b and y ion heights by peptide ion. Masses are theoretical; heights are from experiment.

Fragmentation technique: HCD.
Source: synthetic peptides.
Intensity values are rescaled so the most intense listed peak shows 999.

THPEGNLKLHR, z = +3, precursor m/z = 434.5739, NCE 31
m/z:175.119, int:161, annotation:y1+
m/z:239.114, int:479, annotation:b2+
m/z:277.182, int:12, annotation:y4++
m/z:312.178, int:65, annotation:y2+
m/z:419.256, int:112, annotation:y7++
m/z:425.262, int:173, annotation:y3+
m/z:483.778, int:96, annotation:y8++
m/z:532.304, int:999, annotation:y9++
m/z:553.357, int:111, annotation:y4+
m/z:636.274, int:18, annotation:b6+
m/z:666.441, int:31, annotation:y5+
m/z:837.505, int:155, annotation:y7+
m/z:966.548, int:76, annotation:y8+

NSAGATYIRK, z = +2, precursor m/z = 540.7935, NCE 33
m/z:147.113, int:215, annotation:y1+
m/z:202.082, int:403, annotation:b2+
m/z:273.119, int:211, annotation:b3+
m/z:330.141, int:50, annotation:b4+
m/z:404.737, int:134, annotation:y7++
m/z:416.298, int:81, annotation:y3+
m/z:440.256, int:191, annotation:y8++
m/z:483.772, int:186, annotation:y9++
m/z:579.361, int:243, annotation:y4+
m/z:680.409, int:430, annotation:y5+
m/z:751.446, int:258, annotation:y6+
m/z:808.468, int:999, annotation:y7+
m/z:879.505, int:588, annotation:y8+
m/z:966.537, int:126, annotation:y9+

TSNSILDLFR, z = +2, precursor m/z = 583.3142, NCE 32
m/z:175.119, int:136, annotation:y1+
m/z:189.087, int:275, annotation:b2+
m/z:303.130, int:47, annotation:b3+
m/z:322.187, int:95, annotation:y2+
m/z:332.195, int:7, annotation:y5++
m/z:390.162, int:167, annotation:b4+
m/z:435.271, int:257, annotation:y3+
m/z:489.274, int:12, annotation:y8++
m/z:503.246, int:26, annotation:b5+
m/z:550.298, int:343, annotation:y4+
m/z:616.330, int:9, annotation:b6+
m/z:663.382, int:999, annotation:y5+
m/z:776.466, int:308, annotation:y6+
m/z:863.499, int:360, annotation:y7+
m/z:977.541, int:321, annotation:y8+
m/z:1064.573, int:42, annotation:y9+

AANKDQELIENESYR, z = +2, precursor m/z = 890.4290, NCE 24
m/z:175.119, int:194, annotation:y1+
m/z:257.124, int:203, annotation:b3+
m/z:338.182, int:60, annotation:y2+
m/z:385.219, int:176, annotation:b4+
m/z:425.214, int:330, annotation:y3+
m/z:500.246, int:512, annotation:b5+
m/z:554.257, int:189, annotation:y4+
m/z:628.305, int:218, annotation:b6+
m/z:668.300, int:420, annotation:y5+
m/z:757.348, int:371, annotation:b7+
m/z:762.370, int:555, annotation:y12++
m/z:797.342, int:816, annotation:y6+
m/z:819.392, int:968, annotation:y13++
m/z:854.910, int:175, annotation:y14++
m/z:870.432, int:347, annotation:b8+
m/z:910.427, int:651, annotation:y7+
m/z:983.516, int:440, annotation:b9+
m/z:1023.511, int:593, annotation:y8+
m/z:1112.558, int:165, annotation:b10+
m/z:1152.553, int:460, annotation:y9+
m/z:1280.612, int:514, annotation:y10+
m/z:1355.644, int:159, annotation:b12+
m/z:1395.639, int:999, annotation:y11+
m/z:1442.676, int:53, annotation:b13+
m/z:1605.739, int:110, annotation:b14+

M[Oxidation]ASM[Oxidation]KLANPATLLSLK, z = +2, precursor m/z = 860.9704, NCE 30
m/z:147.113, int:529, annotation:y1+
m/z:219.080, int:394, annotation:b2+
m/z:260.197, int:418, annotation:y2+
m/z:306.112, int:128, annotation:b3+
m/z:347.229, int:750, annotation:y3+
m/z:460.313, int:185, annotation:y4+
m/z:574.776, int:408, annotation:b11++
m/z:631.318, int:197, annotation:b12++
m/z:751.934, int:539, annotation:y14++
m/z:842.535, int:999, annotation:y8+
m/z:879.406, int:186, annotation:b8+
m/z:956.578, int:639, annotation:y9+
m/z:1027.615, int:935, annotation:y10+
m/z:1140.699, int:783, annotation:y11+
m/z:1268.794, int:206, annotation:y12+

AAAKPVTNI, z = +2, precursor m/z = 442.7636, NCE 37
m/z:132.102, int:631, annotation:y1+
m/z:143.081, int:999, annotation:b2+
m/z:214.119, int:158, annotation:b3+
m/z:246.145, int:187, annotation:y2+
m/z:342.214, int:197, annotation:b4+
m/z:347.193, int:130, annotation:y3+
m/z:439.266, int:48, annotation:b5+
m/z:538.335, int:223, annotation:b6+
m/z:543.314, int:357, annotation:y5+
m/z:639.382, int:115, annotation:b7+
m/z:671.409, int:93, annotation:y6+
m/z:742.446, int:69, annotation:y7+

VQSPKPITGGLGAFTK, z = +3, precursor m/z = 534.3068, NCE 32
m/z:147.113, int:118, annotation:y1+
m/z:228.134, int:916, annotation:b2+
m/z:248.160, int:234, annotation:y2+
m/z:262.147, int:3, annotation:y5++
m/z:270.661, int:4, annotation:b5++
m/z:315.166, int:166, annotation:b3+
m/z:318.689, int:54, annotation:y6++
m/z:319.187, int:31, annotation:b6++
m/z:347.200, int:12, annotation:y7++
m/z:395.229, int:169, annotation:y3+
m/z:426.235, int:48, annotation:y9++
m/z:454.764, int:22, annotation:b9++
m/z:466.266, int:92, annotation:y4+
m/z:483.274, int:17, annotation:b10++
m/z:523.287, int:624, annotation:y5+
m/z:531.303, int:201, annotation:y11++
m/z:540.314, int:20, annotation:b5+
m/z:568.327, int:8, annotation:b12++
m/z:595.351, int:488, annotation:y12++
m/z:636.372, int:120, annotation:y6+
m/z:637.367, int:44, annotation:b6+
m/z:643.877, int:177, annotation:y13++
m/z:677.380, int:4, annotation:b14++
m/z:687.393, int:866, annotation:y14++
m/z:693.393, int:224, annotation:y7+
m/z:750.414, int:546, annotation:y8+
m/z:751.422, int:284, annotation:y15++
m/z:851.462, int:416, annotation:y9+
m/z:908.520, int:21, annotation:b9+
m/z:964.546, int:73, annotation:y10+
m/z:965.541, int:88, annotation:b10+
m/z:1061.599, int:999, annotation:y11+
m/z:1078.625, int:4, annotation:b11+
m/z:1189.694, int:58, annotation:y12+
m/z:1286.747, int:16, annotation:y13+

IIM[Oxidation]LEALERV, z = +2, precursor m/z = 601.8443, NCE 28
m/z:118.086, int:6, annotation:y1+
m/z:227.175, int:335, annotation:b2+
m/z:274.187, int:71, annotation:y2+
m/z:374.211, int:530, annotation:b3+
m/z:403.230, int:121, annotation:y3+
m/z:487.295, int:63, annotation:b4+
m/z:488.760, int:308, annotation:y8++
m/z:516.314, int:145, annotation:y4+
m/z:543.305, int:78, annotation:b9++
m/z:545.302, int:216, annotation:y9++
m/z:587.351, int:395, annotation:y5+
m/z:616.337, int:60, annotation:b5+
m/z:687.375, int:46, annotation:b6+
m/z:716.394, int:553, annotation:y6+
m/z:800.459, int:12, annotation:b7+
m/z:829.478, int:751, annotation:y7+
m/z:976.513, int:999, annotation:y8+
m/z:1089.597, int:50, annotation:y9+

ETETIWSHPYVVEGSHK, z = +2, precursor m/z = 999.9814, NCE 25
m/z:428.225, int:147, annotation:y4+
m/z:461.188, int:152, annotation:b4+
m/z:557.268, int:147, annotation:y5+
m/z:656.336, int:207, annotation:y6+
m/z:713.349, int:213, annotation:y12++
m/z:760.351, int:152, annotation:b6+
m/z:820.415, int:253, annotation:y14++
m/z:926.929, int:247, annotation:b16++
m/z:984.442, int:173, annotation:b8+
m/z:1015.521, int:999, annotation:y9+
m/z:1152.580, int:326, annotation:y10+
m/z:1239.612, int:458, annotation:y11+
m/z:1425.691, int:535, annotation:y12+
m/z:1571.738, int:219, annotation:b13+

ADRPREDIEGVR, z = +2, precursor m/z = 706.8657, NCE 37
m/z:175.119, int:731, annotation:y1+
m/z:331.209, int:604, annotation:y3+
m/z:343.172, int:261, annotation:b3+
m/z:420.702, int:134, annotation:b7++
m/z:535.783, int:223, annotation:y9++
m/z:573.336, int:707, annotation:y5+
m/z:596.326, int:130, annotation:b5+
m/z:613.834, int:999, annotation:y10++
m/z:619.810, int:92, annotation:b11++
m/z:688.362, int:195, annotation:y6+
m/z:817.405, int:141, annotation:y7+
m/z:840.396, int:104, annotation:b7+
m/z:1070.559, int:192, annotation:y9+
m/z:1139.544, int:96, annotation:b10+

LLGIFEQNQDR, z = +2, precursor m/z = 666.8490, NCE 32
m/z:175.119, int:200, annotation:y1+
m/z:227.175, int:465, annotation:b2+
m/z:284.197, int:762, annotation:b3+
m/z:290.146, int:51, annotation:y2+
m/z:330.657, int:7, annotation:y5++
m/z:395.178, int:3, annotation:y6++
m/z:397.281, int:37, annotation:b4+
m/z:418.204, int:45, annotation:y3+
m/z:468.712, int:73, annotation:y7++
m/z:525.254, int:12, annotation:y8++
m/z:532.247, int:150, annotation:y4+
m/z:544.349, int:4, annotation:b5+
m/z:553.765, int:5, annotation:y9++
m/z:610.307, int:16, annotation:y10++
m/z:660.306, int:287, annotation:y5+
m/z:673.392, int:3, annotation:b6+
m/z:789.349, int:387, annotation:y6+
m/z:936.417, int:999, annotation:y7+
m/z:1049.501, int:86, annotation:y8+
m/z:1106.522, int:735, annotation:y9+
m/z:1219.607, int:43, annotation:y10+

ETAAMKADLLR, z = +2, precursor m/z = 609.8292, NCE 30
m/z:175.119, int:271, annotation:y1+
m/z:231.098, int:144, annotation:b2+
m/z:288.203, int:30, annotation:y2+
m/z:302.135, int:282, annotation:b3+
m/z:358.227, int:81, annotation:y6++
m/z:373.172, int:284, annotation:b4+
m/z:401.287, int:388, annotation:y3+
m/z:423.747, int:145, annotation:y7++
m/z:459.265, int:262, annotation:y8++
m/z:494.784, int:591, annotation:y9++
m/z:504.212, int:65, annotation:b5+
m/z:516.314, int:242, annotation:y4+
m/z:545.308, int:459, annotation:y10++
m/z:587.351, int:947, annotation:y5+
m/z:703.344, int:29, annotation:b7+
m/z:715.446, int:999, annotation:y6+
m/z:818.371, int:139, annotation:b8+
m/z:846.487, int:852, annotation:y7+
m/z:917.524, int:466, annotation:y8+
m/z:931.455, int:155, annotation:b9+
m/z:988.561, int:368, annotation:y9+

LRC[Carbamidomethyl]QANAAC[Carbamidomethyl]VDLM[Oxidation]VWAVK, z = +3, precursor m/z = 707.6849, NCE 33
m/z:147.113, int:682, annotation:y1+
m/z:246.181, int:206, annotation:y2+
m/z:317.218, int:387, annotation:y3+
m/z:372.185, int:316, annotation:b6++
m/z:407.703, int:698, annotation:b7++
m/z:443.222, int:252, annotation:b8++
m/z:503.298, int:582, annotation:y4+
m/z:558.282, int:99, annotation:b4+
m/z:602.366, int:247, annotation:y5+
m/z:629.319, int:345, annotation:b5+
m/z:743.362, int:481, annotation:b6+
m/z:749.401, int:376, annotation:y6+
m/z:814.399, int:670, annotation:b7+
m/z:862.486, int:294, annotation:y7+
m/z:885.436, int:999, annotation:b8+
m/z:977.512, int:798, annotation:y8+
m/z:1045.467, int:124, annotation:b9+
m/z:1076.581, int:495, annotation:y9+
m/z:1236.612, int:256, annotation:y10+
m/z:1259.562, int:128, annotation:b11+

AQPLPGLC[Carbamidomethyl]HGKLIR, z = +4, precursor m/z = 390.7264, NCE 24
m/z:175.119, int:19, annotation:y1+
m/z:200.103, int:124, annotation:b2+
m/z:288.203, int:5, annotation:y2+
m/z:293.705, int:4, annotation:y5++
m/z:297.156, int:10, annotation:b3+
m/z:332.864, int:2, annotation:y8+++
m/z:362.235, int:13, annotation:y6++
m/z:384.222, int:240, annotation:y10+++
m/z:401.287, int:12, annotation:y3+
m/z:410.240, int:12, annotation:b4+
m/z:421.917, int:10, annotation:y11+++
m/z:442.250, int:48, annotation:y7++
m/z:454.268, int:32, annotation:y12+++
m/z:498.792, int:35, annotation:y8++
m/z:527.303, int:126, annotation:y9++
m/z:529.382, int:5, annotation:y4+
m/z:564.314, int:3, annotation:b6+
m/z:575.829, int:999, annotation:y10++
m/z:586.404, int:31, annotation:y5+
m/z:632.371, int:41, annotation:y11++
m/z:723.462, int:22, annotation:y6+
m/z:883.493, int:16, annotation:y7+
m/z:1053.599, int:4, annotation:y9+